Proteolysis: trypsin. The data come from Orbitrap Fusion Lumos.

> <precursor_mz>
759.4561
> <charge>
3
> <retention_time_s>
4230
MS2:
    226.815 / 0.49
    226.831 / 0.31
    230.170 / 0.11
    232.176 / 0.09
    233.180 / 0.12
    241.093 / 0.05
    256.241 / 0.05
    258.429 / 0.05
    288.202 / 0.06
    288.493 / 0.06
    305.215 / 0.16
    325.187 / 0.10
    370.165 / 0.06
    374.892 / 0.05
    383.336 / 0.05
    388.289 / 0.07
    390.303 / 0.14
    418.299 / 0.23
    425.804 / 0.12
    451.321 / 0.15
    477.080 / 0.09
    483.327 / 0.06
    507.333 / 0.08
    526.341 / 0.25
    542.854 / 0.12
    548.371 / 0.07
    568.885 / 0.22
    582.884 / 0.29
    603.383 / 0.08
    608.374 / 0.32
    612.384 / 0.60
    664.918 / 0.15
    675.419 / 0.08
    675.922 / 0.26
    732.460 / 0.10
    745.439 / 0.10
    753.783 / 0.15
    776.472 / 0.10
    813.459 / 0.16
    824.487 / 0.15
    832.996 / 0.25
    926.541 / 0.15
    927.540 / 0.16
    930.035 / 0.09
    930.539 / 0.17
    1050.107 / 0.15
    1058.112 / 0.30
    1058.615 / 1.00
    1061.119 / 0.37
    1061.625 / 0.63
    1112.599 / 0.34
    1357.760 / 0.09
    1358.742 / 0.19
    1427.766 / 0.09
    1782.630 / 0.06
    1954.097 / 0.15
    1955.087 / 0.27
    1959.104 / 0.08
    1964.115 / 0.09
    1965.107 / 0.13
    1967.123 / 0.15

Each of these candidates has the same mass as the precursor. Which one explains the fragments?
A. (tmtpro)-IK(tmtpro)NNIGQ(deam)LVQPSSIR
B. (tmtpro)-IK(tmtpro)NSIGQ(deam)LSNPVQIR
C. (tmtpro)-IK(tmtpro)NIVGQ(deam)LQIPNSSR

B

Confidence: highly likely, 95%
Explained peaks: 288.202 y2, 305.215 intact tag, 325.187 int(PVQ), 390.303 a1, 418.299 b1, 425.804 b2++, 526.341 b4++, 582.884 b5++, 612.384 y5, 675.922 b7++, 732.460 b8++, 753.783 prec-NH3+++, 813.459 y7, 824.487 b10-NH3++, 832.996 b10++, 926.541 y8, 927.540 y8 13C, 930.035 y14++, 930.539 y14++ 13C, 1112.599 y10